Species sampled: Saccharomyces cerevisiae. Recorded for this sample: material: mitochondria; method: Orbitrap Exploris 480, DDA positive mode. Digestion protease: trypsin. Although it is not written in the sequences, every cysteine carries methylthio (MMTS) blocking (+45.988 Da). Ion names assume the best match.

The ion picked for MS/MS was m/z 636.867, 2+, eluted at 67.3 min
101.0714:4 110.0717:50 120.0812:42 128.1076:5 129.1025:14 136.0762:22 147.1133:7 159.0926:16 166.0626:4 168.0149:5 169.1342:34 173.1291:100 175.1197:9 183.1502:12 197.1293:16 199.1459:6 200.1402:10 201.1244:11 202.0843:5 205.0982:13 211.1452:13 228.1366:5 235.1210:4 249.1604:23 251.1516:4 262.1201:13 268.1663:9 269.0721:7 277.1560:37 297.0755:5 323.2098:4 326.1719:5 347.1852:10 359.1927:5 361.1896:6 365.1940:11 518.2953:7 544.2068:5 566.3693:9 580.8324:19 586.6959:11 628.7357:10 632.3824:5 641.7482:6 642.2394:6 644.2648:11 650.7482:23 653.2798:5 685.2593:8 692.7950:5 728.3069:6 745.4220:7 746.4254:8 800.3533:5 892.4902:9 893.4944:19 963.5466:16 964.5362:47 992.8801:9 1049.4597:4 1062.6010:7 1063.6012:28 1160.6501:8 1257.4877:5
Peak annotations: 175.1197 [y1 +R]; 518.2953 [y4 +ITE]; 745.4220 [y6 +NI]; 892.4902 [y7 +F]; 1062.6010 [y9 +VA]; 211.1452 [b2 +LP]; 183.1502 [a2]; 120.0812 [Imm-F]
Proposed peptide: LPVAFNIITER - 0.90
Chemical formula: C59H97N15O16 | Intensity explained: 12% | Bond coverage: 5 of 10 | Source protein: Exocyst complex component SEC8 (SEC8, P32855) | Protein's organism: Saccharomyces cerevisiae | Residues whose order the peaks leave open: L1-P2, V3-A4, N6-I7, I8-E10